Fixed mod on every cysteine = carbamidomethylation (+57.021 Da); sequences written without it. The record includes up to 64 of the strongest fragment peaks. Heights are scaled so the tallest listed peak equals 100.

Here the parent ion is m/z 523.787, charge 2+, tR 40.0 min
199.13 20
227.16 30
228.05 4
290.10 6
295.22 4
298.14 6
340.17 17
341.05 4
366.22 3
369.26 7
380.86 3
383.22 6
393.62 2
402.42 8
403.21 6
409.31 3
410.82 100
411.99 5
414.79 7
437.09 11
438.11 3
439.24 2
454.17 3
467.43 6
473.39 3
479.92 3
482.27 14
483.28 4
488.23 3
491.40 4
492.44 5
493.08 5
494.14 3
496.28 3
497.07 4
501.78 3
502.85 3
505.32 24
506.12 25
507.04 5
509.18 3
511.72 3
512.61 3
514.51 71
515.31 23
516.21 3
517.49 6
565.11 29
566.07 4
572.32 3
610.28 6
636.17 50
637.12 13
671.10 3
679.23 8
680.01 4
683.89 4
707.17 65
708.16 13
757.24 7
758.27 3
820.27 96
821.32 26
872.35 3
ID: LILAAQM(+15.99)DR (confidence 0.99)
Modifications: oxidation on M7
Intensity explained: 73%
Measured neutral mass: 1045.559 Da
Interpreted peaks:
* 290.10 = y2
* 437.09 = y3
* 565.11 = y4
* 636.17 = y5
* 707.17 = y6
* 820.27 = y7
* 410.82 = y7^2+
* 227.16 = b2
* 340.17 = b3
* 482.27 = b5
* 610.28 = b6
* 757.24 = b7
* 872.35 = b8
* 199.13 = a2
* 383.22 = a4
* 514.51 = parent-18^2+
* 438.11 = y3 iso1
* 483.28 = b5 iso1
* 566.07 = y4 iso1
* 637.12 = y5 iso1
* 708.16 = y6 iso1
* 758.27 = b7 iso1
* 821.32 = y7 iso1

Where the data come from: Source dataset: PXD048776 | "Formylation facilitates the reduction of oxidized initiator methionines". The sample was sourced from Escherichia coli. Sample details: method: C18 nanoLC, Orbitrap Fusion Lumos, positive mode, DDA CID. The peptides come from proteins digested with trypsin. These are CID spectra. Fragment tolerance: 0.5 m/z.